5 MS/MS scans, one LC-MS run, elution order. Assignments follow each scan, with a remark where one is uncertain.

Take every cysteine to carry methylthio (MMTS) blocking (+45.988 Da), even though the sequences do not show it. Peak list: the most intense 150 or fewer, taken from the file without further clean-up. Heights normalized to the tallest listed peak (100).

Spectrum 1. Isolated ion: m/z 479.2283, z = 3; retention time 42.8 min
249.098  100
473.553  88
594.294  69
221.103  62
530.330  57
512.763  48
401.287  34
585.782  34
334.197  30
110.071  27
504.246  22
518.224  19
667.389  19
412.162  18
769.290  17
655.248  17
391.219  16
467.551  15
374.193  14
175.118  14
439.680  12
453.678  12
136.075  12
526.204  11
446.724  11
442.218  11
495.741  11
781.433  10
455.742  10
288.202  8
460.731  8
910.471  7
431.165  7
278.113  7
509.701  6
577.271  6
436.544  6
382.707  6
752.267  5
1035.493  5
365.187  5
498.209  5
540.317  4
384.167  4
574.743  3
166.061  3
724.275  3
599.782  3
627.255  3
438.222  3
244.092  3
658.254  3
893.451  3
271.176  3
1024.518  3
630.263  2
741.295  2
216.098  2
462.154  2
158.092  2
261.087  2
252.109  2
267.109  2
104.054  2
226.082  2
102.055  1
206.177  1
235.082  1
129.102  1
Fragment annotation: 175.118: y1, 288.202: y2, 401.287: y3, 530.330: y4, 667.389: y5, 334.197: y5^2+, 781.433: y6, 391.219: y6^2+, 910.471: y7, 455.742: y7^2+, 1024.518: y8, 512.763: y8^2+, 594.294: y9^2+, 442.218: y10^3+, 249.098: b2, 412.162: b3, 526.204: b4, 655.248: b5, 769.290: b6, 453.678: b7^2+, 574.743: b9^2+, 158.092: y1-NH3, 271.176: y2-NH3, 382.707: y6-NH3^2+, 893.451: y7-NH3, 504.246: y8-NH3^2+, 585.782: y9-NH3^2+, 752.267: b6-NH3, 221.103: a2, 384.167: a3, 498.209: a4, 627.255: a5, 741.295: a6, 473.553: parent-NH3^3+, 216.098: int. NE-CO, 226.082: int. NE-H2O, 244.092: int. NE, 252.109: int. NH, 267.109: int. HE, 278.113: int. YN, 102.055: imm(E), 110.071: imm(H), 136.075: imm(Y)
Rank 1: (-17.03)-QHYNENHELLR
Certainty: very high, 99%

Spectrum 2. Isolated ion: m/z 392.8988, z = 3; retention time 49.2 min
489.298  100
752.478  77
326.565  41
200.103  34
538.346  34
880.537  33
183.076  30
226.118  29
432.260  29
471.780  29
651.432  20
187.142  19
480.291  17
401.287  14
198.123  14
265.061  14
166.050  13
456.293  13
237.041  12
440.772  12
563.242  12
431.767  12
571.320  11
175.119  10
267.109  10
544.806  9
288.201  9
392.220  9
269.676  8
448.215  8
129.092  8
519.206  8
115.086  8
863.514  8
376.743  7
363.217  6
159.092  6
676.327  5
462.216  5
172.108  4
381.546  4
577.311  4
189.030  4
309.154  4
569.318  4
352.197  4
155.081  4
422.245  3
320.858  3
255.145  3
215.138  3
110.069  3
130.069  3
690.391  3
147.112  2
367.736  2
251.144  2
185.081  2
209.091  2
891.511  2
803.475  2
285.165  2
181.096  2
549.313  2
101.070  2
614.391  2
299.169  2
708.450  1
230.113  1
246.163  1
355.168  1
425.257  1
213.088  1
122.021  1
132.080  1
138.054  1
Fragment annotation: 175.119: y1, 288.201: y2, 401.287: y3, 538.346: y4, 269.676: y4^2+, 651.432: y5, 752.478: y6, 376.743: y6^2+, 880.537: y7, 440.772: y7^2+, 489.298: y8^2+, 200.103: b2, 367.736: y6-H2O^2+, 863.514: y7-NH3, 431.767: y7-H2O^2+, 432.260: y7-NH3^2+, 480.291: y8-H2O^2+, 183.076: b2-NH3, 172.108: a2, 198.123: int. QP-CO, 215.138: int. TI, 226.118: int. QP, 230.113: int. QT, 352.197: int. TIH, 577.311: int. PQTIH, 690.391: int. PQTIHI, 101.070: imm(Q), 110.069: imm(H)
Rank 1: AQPQTIHILR
Certainty: very high, 99%

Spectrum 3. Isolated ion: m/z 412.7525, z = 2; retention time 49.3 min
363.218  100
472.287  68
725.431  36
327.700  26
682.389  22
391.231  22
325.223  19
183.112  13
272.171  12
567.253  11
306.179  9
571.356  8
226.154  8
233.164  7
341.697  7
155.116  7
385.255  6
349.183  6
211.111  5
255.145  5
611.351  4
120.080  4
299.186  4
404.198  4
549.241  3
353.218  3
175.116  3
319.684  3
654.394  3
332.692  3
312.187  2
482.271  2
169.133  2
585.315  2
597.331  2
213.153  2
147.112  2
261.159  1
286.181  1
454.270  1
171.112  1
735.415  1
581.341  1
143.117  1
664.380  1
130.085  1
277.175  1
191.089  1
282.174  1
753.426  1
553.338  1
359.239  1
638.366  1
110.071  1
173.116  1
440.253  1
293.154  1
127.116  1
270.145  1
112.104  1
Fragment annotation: 175.116: y1, 272.171: y2, 385.255: y3, 472.287: y4, 353.218: b3, 440.253: b4, 553.338: b5, 255.145: y2-NH3, 325.223: a3
Rank 1: (-17.03)-QIKSIPR
Certainty: low, 45%

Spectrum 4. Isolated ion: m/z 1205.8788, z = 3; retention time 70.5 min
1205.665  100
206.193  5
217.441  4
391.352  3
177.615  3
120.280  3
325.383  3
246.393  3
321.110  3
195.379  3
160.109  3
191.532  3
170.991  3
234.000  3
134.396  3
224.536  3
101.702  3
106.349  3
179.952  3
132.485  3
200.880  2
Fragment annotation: no assignments
Rank 1: no reliable match

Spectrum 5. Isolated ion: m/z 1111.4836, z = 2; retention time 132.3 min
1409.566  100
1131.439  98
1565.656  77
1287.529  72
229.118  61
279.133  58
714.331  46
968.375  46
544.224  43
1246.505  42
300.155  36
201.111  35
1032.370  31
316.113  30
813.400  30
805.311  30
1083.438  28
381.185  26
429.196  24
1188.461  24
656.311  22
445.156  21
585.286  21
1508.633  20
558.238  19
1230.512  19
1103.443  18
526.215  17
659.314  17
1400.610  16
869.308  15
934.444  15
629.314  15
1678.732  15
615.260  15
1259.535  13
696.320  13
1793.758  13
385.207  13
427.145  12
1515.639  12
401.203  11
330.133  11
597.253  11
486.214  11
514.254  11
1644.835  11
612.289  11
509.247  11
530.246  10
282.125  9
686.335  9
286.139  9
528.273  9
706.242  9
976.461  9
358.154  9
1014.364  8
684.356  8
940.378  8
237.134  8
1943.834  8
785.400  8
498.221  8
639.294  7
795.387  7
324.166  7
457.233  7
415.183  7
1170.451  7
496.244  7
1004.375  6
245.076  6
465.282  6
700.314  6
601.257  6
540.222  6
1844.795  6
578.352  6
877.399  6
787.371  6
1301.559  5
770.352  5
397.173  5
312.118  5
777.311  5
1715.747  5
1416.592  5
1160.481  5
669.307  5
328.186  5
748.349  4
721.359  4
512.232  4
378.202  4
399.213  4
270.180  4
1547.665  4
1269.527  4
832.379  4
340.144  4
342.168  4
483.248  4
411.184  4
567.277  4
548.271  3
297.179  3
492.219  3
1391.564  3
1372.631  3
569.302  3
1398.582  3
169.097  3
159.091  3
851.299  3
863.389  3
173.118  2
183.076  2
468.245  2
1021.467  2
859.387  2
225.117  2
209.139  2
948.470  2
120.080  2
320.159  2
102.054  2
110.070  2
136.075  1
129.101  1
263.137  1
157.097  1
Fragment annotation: no assignments
Rank 1: unassigned

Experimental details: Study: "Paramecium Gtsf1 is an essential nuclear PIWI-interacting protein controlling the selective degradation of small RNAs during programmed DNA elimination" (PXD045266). The sample derives from Paramecium triaurelia. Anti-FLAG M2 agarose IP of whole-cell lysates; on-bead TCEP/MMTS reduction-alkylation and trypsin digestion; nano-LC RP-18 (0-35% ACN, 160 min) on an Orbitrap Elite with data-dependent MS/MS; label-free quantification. Sample details: strain: 51; material: whole cells; time: about 1.5 h before onset of autogamy; extract: anti-FLAG immunoprecipitation. Peptides were generated by digestion with trypsin. MS/MS acquired on LTQ Orbitrap Elite.